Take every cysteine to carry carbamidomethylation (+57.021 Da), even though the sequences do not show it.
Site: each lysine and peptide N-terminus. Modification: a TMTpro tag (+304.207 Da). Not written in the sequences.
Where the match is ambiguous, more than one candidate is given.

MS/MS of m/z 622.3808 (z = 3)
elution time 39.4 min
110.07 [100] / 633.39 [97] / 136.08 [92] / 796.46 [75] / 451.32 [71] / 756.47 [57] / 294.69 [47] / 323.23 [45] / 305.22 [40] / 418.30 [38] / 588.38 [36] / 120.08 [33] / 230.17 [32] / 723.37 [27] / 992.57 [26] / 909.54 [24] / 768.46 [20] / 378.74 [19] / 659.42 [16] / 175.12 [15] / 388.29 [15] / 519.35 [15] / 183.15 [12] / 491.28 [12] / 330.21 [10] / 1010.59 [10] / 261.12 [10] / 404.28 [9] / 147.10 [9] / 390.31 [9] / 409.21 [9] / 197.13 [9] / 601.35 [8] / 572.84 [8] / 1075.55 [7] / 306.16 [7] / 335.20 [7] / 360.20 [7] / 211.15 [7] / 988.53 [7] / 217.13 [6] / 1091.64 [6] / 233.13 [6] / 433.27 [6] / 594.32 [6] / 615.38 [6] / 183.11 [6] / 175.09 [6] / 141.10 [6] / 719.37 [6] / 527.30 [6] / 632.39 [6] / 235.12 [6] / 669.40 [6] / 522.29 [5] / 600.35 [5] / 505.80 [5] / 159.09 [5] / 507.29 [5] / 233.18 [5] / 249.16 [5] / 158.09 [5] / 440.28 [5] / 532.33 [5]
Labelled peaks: 451.32 y1 +K | 588.38 y2 +H | 294.69 y2++ | 659.42 y3 +A | 330.21 y3++ | 756.47 y4 +P | 378.74 y4++ | 418.30 b1 +I | 519.35 b2 +T | 633.39 b3 +N | 796.46 b4 +Y | 909.54 b5 +L | 1010.59 b6 +T | 615.38 b3-H2O | 992.57 b6-H2O | 1091.64 b7-H2O | 390.31 a1 | 768.46 a4 | 197.13 int. VP | 306.16 int. PAH | 110.07 imm. H | 136.08 imm. Y | 305.22 tag ion
Putative peptide: ITNYLTVPAHK
ID confidence: 99%
Other candidates: nothing close
PTMs: only the fixed ones
Explained intensity: 67%
Bond coverage: 10 of 10
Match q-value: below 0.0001
From protein: Sodium/hydrogen exchanger 1 (Slc9a1, Q61165)
Precursor neutral mass: 1864.121 Da

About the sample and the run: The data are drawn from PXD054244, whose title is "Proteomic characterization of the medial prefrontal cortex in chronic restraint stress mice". Organism(s): Mus musculus. Sample details: material: medial prefrontal cortex. Proteins were subjected to digestion with trypsin. Data were collected on Orbitrap Fusion Lumos.